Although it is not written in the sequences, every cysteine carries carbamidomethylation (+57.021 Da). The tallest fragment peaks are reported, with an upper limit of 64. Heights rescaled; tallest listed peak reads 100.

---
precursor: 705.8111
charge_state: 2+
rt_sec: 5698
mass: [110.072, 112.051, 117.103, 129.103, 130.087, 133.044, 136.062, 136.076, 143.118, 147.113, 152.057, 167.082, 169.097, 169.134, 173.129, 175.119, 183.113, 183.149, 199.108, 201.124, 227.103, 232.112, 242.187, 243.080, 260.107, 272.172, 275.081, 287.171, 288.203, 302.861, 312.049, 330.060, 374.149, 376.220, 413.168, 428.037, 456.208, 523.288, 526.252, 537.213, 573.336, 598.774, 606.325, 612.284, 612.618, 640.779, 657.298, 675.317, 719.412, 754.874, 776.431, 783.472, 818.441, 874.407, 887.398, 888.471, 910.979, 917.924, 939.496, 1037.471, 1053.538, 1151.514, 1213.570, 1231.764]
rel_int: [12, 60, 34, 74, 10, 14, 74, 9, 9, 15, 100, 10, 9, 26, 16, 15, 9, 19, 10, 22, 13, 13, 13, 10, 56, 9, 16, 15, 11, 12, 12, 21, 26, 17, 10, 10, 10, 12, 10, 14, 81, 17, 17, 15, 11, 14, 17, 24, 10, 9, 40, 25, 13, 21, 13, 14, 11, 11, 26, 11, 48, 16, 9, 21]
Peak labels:
mz,ion
147.113,y1 +K
376.220,y3 +TQ
523.288,y4 +F
874.407,y7 +GLT[+79.9663]
1037.471,y8 +Y
1151.514,y9 +N
260.107,b2 +VC
374.149,b3 +N
537.213,b4 +Y
129.103,y1-H2O
130.087,y1-NH3
606.325,y5-H3PO4
719.412,y6-H3PO4
776.431,y7-H3PO4
939.496,y8-H3PO4
1053.538,y9-H3PO4
1213.570,y10-H3PO4
232.112,a2
133.044,imm C(cam)
136.076,imm Y
Top candidate: VCNYGLT[+79.9663]FTQK 99%
Modifications: phosphorylation on T7 | Formula: C59H92N15O21PS | Calculated monoisotopic mass: 1409.6051 Da | Precursor error: +1.8 ppm | Explained intensity: 34% | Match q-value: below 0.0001

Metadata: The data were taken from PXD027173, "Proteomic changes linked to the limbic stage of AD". In terms of species, the sample is from Homo sapiens. Recorded for this sample: material: brain tissue, entorhinal cortex; clinical group: Alzheimer's disease (Braak stage III-IV); extract: Fe(III)-IMAC phosphopeptide enrichment. Digestion enzyme: trypsin. Spectra were acquired by HCD fragmentation; the instrument was Q Exactive HF.